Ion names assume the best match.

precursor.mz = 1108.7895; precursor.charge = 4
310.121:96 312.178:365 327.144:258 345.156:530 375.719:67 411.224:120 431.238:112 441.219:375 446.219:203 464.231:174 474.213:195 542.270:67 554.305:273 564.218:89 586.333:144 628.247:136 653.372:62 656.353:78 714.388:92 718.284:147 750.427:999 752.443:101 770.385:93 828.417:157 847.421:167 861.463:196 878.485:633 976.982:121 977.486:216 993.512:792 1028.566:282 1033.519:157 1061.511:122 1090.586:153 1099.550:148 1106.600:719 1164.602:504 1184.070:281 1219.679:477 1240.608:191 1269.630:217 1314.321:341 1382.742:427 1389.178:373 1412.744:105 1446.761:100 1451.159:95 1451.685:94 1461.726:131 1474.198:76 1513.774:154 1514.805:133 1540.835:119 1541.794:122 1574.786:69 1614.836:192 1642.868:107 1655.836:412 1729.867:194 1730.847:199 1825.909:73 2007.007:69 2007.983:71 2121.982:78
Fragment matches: y2 at 312.178; y3 at 441.219; y4 at 554.305; y5 at 653.372; y6 at 750.427; y6^2 at 375.719; y7 at 878.485; y8 at 993.512; y9 at 1106.600; y10 at 1219.679; y11 at 1382.742; y12 at 1513.774; y13 at 1614.836; y14 at 1729.867; y17 at 2121.982; y17^2 at 1061.511; b3 at 345.156; b9 at 1028.566; b15 at 1655.836; b15^2 at 828.417; b18^2 at 976.982; b19^2 at 1033.519; y7-17 at 861.463; y7-17^2 at 431.238; b3-18 at 327.144; b4-18 at 474.213; b26-17^2 at 1451.159; int. PAEL at 411.224; b18^2 M+1 at 977.486
Putative IDs:
#1 WGTFPLGRLPGQTEDPAELMLDNYDTMYLLDQPVIEHR picked at isotope +1 40%
#2 WGTFPLGRLPGQTEDPAELMLDN(deam)YDTMYLLDQPVIEHR 30%
#3 anything else 30%

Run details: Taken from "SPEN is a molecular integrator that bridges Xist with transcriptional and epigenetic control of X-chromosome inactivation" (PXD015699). In terms of species, the sample is from Mus musculus. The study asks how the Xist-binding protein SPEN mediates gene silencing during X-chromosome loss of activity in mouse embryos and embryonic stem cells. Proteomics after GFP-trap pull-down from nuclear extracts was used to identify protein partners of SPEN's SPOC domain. Sample details: material: nuclear extract; extract: GFP-trap immunoprecipitate. The enzyme used for digestion was trypsin. MS2 spectra: HCD, acquired on Q Exactive HF-X.